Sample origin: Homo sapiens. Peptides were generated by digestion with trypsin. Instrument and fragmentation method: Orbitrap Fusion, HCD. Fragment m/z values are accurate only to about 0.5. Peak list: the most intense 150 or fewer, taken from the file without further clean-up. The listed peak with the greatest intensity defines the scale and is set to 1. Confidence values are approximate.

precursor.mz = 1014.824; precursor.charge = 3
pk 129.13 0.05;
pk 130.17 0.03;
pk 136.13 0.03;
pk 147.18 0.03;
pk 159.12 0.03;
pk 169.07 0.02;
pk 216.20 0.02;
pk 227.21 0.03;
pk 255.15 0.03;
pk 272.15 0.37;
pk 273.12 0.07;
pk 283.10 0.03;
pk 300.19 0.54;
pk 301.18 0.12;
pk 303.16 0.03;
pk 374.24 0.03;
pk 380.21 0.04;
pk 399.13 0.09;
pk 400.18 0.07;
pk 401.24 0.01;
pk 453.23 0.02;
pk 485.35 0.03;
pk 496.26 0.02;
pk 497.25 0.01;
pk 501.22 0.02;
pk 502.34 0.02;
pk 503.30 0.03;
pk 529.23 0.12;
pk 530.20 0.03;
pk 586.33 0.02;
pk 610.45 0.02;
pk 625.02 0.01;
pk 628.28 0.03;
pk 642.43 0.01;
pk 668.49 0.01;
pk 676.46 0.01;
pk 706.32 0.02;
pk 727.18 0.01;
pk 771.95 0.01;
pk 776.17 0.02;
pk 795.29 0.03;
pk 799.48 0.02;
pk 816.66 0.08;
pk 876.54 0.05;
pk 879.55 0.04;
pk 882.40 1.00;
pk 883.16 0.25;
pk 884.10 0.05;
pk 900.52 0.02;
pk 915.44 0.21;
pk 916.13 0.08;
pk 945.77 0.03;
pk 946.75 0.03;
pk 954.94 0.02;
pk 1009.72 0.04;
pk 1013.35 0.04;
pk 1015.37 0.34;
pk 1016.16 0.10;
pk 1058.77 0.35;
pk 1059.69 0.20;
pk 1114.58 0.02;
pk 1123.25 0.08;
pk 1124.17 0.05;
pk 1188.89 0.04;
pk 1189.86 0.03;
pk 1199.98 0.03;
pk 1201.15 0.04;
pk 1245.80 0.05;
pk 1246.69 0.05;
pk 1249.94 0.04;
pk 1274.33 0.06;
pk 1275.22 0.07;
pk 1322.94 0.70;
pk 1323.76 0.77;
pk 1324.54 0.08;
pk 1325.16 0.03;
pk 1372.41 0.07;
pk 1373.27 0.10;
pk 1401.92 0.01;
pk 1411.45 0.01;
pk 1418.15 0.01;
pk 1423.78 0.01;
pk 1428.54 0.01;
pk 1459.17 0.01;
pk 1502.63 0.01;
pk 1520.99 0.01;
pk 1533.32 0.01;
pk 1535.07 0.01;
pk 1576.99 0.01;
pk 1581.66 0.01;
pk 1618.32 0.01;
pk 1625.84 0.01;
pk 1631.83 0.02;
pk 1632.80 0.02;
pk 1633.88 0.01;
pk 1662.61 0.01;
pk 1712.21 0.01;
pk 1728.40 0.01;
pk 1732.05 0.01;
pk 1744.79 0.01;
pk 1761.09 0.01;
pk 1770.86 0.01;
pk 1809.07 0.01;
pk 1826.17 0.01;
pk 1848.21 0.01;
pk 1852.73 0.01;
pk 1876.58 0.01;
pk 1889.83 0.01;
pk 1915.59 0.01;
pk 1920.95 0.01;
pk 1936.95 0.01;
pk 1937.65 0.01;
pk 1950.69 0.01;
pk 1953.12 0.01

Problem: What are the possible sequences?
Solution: {"WIVPGGGMEPEEEPGGAAVREVYEEAGVK": 0.99}

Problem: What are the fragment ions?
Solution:
y26 3+: 882.40
y26 2+: 1322.94
b2: 300.19
a2: 272.15
y20 2+: 1058.77
y27 3+: 915.44
b3: 399.13
y16 2+: 816.66
y21 2+: 1123.25
y27 2+: 1372.41
y25 2+: 1274.33
y24 2+: 1245.80
y1-H2O: 129.13
y22 2+: 1188.89
y4: 374.24
imm. Y: 136.13
y5-H2O: 485.35
y3: 303.16
y1: 147.18
y5: 503.30
y7: 795.29
y18 2+: 945.77

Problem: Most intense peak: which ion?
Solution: You are looking at y26 3+ at m/z 882.40, which corresponds to the last 26 residues (PGGGMEPEEEPGGAAVREVYEEAGVK), charge 3+.

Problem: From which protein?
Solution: Diphosphoinositol polyphosphate phosphohydrolase 2 (NUDT4, Q9NZJ9), residues 46 to 74; the same sequence is also encoded elsewhere (other genes: 3).

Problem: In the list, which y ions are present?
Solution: y1, y3, y4, y5, y7, y16, y18, y20, y21, y22, y24, y25, y26 and y27.

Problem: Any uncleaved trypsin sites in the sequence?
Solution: The chain stayed uncut after R20, which makes 1.